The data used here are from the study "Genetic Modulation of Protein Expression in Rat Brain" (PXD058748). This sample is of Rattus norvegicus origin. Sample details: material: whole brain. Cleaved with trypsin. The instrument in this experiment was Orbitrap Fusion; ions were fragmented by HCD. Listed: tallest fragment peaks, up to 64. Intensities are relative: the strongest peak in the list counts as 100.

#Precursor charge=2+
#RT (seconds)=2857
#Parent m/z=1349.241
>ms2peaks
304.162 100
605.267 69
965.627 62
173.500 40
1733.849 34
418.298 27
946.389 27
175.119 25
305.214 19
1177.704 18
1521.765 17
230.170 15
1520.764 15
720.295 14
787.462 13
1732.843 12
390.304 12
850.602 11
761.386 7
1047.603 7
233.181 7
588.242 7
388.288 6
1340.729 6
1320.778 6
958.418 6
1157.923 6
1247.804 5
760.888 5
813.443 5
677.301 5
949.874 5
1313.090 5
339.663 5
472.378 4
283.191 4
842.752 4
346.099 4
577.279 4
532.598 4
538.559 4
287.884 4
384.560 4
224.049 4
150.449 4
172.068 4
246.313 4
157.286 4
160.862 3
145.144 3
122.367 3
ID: [+304.2071]-IK[+304.2071]DPDAAK[+304.2071]PEDWDER, 99%
Modifications: a TMTpro tag on the N-terminus, a TMTpro tag on K2 and a TMTpro tag on K8 | Formula: C101[13C]21H192N24[15N]6O37 | Theoretical neutral mass: 2696.4591 Da | Intensity explained: 68% | Bond coverage: 9 of 14 | Protein: Calreticulin (Calr, P18418) | Location: 208-222 | Organism: Rattus norvegicus | Order not shown by the fragments: P4-D5, A6-K8, P9-E10, W12-D13
Fragment ions: y1 (175.119); y2 (304.162); whole tag (305.214); a1 (390.304); b1 (418.298); y4-NH3 (588.242); y4 (605.267); y5 (720.295); y10++ (760.888); y10++ M+1 (761.386); internal PDAAK[+304.2071] (787.462); b2 (850.602); y7 (946.389); b3 (965.627); b5 (1177.704); precursor-NH3++ (1340.729); y10 (1520.764); y10 M+1 (1521.765); y12 (1732.843)